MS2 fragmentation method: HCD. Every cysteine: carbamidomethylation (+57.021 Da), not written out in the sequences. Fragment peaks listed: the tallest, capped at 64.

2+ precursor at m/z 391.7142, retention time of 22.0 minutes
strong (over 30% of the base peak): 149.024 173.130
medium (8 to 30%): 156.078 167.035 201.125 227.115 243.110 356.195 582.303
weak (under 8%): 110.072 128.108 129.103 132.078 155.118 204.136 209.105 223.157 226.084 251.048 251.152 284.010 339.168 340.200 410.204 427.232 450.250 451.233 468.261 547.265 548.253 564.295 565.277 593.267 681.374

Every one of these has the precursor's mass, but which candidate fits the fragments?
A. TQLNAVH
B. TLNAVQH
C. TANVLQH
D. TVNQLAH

D fits best.

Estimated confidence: very strong
Matched peaks: 110.072 immonium H | 156.078 y1 | 173.130 a2 | 201.125 b2 | 209.105 y2-H2O | 227.115 y2 | 243.110 int(NQ) | 340.200 y3 | 356.195 int(NQL) | 427.232 int(NQLA) | 450.250 y4-H2O | 451.233 y4-NH3 | 468.261 y4 | 565.277 y5-NH3 | 582.303 y5 | 681.374 y6